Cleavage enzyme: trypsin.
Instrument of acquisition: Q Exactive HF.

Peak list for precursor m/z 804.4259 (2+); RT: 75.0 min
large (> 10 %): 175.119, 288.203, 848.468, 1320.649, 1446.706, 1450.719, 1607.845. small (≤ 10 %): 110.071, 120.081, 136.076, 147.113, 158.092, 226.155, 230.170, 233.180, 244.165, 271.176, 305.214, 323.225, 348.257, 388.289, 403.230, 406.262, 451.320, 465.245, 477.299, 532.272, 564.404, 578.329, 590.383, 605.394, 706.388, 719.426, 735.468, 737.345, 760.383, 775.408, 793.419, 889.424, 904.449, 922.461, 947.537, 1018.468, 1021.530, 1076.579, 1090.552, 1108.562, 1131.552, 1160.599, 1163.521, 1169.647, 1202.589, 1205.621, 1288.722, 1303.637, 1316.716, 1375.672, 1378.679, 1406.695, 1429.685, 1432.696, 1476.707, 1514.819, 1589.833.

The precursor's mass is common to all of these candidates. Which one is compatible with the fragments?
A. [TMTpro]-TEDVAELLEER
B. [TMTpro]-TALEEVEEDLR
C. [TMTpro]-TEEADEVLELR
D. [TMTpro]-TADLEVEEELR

Option B. Matched b and y ions per candidate: 3 for A, 18 for B, 5 for C and 7 for D.

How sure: 0.99
Ion assignments: y1-NH3 at 158.092 | y1 at 175.119 | y2-NH3 at 271.176 | y2 at 288.203 | intact tag at 305.214 | y3 at 403.230 | b1 at 406.262 | b2 at 477.299 | y4 at 532.272 | b3 at 590.383 | b4 at 719.426 | y6 at 760.383 | b5 at 848.468 | y7 at 889.424 | b6 at 947.537 | y8 at 1018.468 | b7 at 1076.579 | y9 at 1131.552 | y10 at 1202.589 | b8 at 1205.621 | b9 at 1320.649 | precursor at 1607.845